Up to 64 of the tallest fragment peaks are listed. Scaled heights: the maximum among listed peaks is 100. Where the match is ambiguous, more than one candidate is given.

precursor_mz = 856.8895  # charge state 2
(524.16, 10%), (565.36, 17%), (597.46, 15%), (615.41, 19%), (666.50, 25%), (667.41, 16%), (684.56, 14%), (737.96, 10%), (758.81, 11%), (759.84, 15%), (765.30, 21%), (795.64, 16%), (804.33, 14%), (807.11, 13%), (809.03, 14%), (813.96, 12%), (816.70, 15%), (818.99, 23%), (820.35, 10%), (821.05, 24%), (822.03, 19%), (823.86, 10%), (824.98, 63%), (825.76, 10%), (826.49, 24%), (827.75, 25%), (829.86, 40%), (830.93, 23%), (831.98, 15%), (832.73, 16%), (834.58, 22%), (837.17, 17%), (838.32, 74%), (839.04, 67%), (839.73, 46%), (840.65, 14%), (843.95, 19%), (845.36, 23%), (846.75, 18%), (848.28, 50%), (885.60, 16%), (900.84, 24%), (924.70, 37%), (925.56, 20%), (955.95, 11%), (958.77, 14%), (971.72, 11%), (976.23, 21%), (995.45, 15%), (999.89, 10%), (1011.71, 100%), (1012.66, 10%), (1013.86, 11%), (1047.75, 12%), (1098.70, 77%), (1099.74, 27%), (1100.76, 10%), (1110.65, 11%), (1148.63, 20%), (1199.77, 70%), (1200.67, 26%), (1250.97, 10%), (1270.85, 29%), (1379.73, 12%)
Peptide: ALEEATSSEETTESTK
Assignment confidence: 0.99
Mods: none; Matched intensity: 40%; Bonds covered: 9 of 15; Neutral mass: 1711.764 Da; Order not shown by the fragments: A1-L2, T12-K16
Labelled peaks: 565.36 [y5]; 597.46 [b6-H2O]; 615.41 [b6]; 666.50 [y6]; 684.56 [b7-H2O]; 765.30 [y14 2+]; 795.64 [y7]; 848.28 [precursor-H2O 2+]; 924.70 [y8]; 925.56 [y8 isotope]; 1011.71 [y9]; 1012.66 [y9 isotope]; 1047.75 [b10]; 1098.70 [y10]; 1099.74 [y10 isotope]; 1148.63 [b11]; 1199.77 [y11]; 1200.67 [y11 isotope]; 1270.85 [y12]

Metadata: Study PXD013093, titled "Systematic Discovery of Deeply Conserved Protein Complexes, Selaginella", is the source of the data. Species sampled: Selaginella moellendorffii. Conditions of this sample: run type: fraction series; material: green tissue; extract: native protein extract, size exclusion chromatography; fraction: SEC fraction 03. The protein sample was treated with trypsin for digestion. The mass spectrometer was Orbitrap Fusion Lumos. Fragment masses are of low resolution, good to about 0.5 m/z.